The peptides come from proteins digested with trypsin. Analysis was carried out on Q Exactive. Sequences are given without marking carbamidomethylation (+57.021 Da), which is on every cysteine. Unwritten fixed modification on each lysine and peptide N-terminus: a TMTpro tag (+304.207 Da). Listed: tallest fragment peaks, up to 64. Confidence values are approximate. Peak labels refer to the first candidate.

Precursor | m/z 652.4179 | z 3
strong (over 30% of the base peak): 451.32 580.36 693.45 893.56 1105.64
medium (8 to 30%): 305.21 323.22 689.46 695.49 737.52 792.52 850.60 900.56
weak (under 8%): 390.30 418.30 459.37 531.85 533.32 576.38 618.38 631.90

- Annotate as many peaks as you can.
  * 451.32 = y1
* 580.36 = y2
* 693.45 = y3
* 792.52 = y4
* 893.56 = y5
* 1105.64 = y7
* 737.52 = b1
* 850.60 = b2
* 631.90 = b6(2+)
* 305.21 = tag ion

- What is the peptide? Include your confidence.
  KIPDTVLEK (almost certain)

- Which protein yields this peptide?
  DNA-dependent protein kinase catalytic subunit (PRKDC, P78527), residues 165 to 173.

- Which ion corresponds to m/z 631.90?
  That's b6(2+) at m/z 631.90, in other words the first 6 residues (KIPDTV), charge 2+.

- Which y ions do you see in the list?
  y1, y2, y3, y4, y5 and y7.

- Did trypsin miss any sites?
  Missed after K1; count 1.